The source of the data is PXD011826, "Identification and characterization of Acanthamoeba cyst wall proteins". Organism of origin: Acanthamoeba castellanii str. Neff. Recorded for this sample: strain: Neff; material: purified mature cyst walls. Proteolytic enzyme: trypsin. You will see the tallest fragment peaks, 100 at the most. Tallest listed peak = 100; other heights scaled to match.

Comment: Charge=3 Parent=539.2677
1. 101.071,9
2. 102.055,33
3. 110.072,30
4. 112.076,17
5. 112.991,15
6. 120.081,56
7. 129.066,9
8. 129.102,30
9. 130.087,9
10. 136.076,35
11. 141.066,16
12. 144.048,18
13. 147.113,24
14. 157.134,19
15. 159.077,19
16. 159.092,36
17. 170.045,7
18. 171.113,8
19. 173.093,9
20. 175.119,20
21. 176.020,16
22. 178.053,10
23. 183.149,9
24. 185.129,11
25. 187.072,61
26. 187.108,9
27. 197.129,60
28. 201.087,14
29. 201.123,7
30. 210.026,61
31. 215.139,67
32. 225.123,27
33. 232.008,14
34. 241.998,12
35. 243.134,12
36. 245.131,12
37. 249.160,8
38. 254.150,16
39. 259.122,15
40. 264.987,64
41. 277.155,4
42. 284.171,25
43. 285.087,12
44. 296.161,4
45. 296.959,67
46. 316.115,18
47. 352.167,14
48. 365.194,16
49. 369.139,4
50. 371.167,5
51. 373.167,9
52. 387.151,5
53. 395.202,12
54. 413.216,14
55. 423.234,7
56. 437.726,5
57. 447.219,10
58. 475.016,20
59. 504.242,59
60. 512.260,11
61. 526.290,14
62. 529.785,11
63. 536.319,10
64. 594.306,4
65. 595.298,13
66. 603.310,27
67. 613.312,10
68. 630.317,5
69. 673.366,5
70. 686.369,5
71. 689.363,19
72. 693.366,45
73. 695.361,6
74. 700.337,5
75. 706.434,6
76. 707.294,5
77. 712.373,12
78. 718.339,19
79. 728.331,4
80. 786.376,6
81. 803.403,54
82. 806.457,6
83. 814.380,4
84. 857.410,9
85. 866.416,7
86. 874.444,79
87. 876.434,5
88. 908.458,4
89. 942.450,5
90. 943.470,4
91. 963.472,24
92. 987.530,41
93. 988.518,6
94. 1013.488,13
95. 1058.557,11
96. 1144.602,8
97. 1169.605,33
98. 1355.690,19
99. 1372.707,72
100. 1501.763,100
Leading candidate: ELGEEALANYLEHK (probable, 90%)
PTMs: none
Molecular formula: C71H110N18O25
Error: -4.7 ppm
Matched intensity: 31%
Backbone bonds with an ion: 10 of 13
Protein match: Aldehyde dehydrogenase, mitochondrial, putative (ACA1_280650, L8H998)
Order not fixed by the main ion series: E1-L2, G3-E4, Y10-L11
Fragment assignments:
102.055	a1
110.072	immonium H
129.102	y1-H2O
130.087	y1-NH3
136.076	immonium Y
147.113	y1
215.139	a2
225.123	b2-H2O
243.134	b2
284.171	y2
316.115	int. GEE
387.151	int. GEEA
395.202	y3-H2O
413.216	y3
437.726	y7(2+)
529.785	y9(2+)
594.306	y10(2+)
689.363	y5
786.376	y6-NH3
803.403	y6
857.410	y7-NH3
874.444	y7
987.530	y8
1058.557	y9
1169.605	y10-H2O